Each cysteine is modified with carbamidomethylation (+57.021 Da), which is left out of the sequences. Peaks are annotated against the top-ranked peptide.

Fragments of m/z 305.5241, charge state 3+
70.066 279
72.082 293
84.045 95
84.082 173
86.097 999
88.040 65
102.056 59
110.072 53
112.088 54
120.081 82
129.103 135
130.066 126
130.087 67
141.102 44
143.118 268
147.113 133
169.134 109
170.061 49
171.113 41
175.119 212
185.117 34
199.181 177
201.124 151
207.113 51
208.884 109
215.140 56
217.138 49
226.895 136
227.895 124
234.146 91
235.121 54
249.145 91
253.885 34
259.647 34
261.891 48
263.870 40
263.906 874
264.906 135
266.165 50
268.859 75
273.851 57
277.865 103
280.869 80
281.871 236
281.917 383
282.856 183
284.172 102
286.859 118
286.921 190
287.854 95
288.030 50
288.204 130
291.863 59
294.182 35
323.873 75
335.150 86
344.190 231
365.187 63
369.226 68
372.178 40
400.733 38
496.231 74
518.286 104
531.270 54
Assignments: {"y1 +K": 147.113, "y2 +H": 284.172, "y4 +PH": 518.286, "y4(2+)": 259.647, "b2 +AV": 171.113, "y1-H2O": 129.103, "y1-NH3": 130.087, "y2-H2O": 266.165, "a2": 143.118, "int(PHH)": 372.178, "imm P": 70.066, "imm V": 72.082, "imm K-NH3": 84.082, "imm L/I": 86.097, "imm H": 110.072}
Assignment: AVLIPHHK
Confidence: 90%
Next best: none in contention
PTMs: none
Calculated monoisotopic mass: 913.5498 Da
Mass error: +0.8 ppm
Explained intensity: 33%
Bonds covered: 4 of 7
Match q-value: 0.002
Species: Homo sapiens

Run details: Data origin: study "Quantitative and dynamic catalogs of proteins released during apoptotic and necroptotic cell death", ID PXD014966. Sample: Homo sapiens. Sample details: time: 7 h; method: label-free. Proteolysis was carried out with trypsin. For these spectra the fragmentation method was HCD.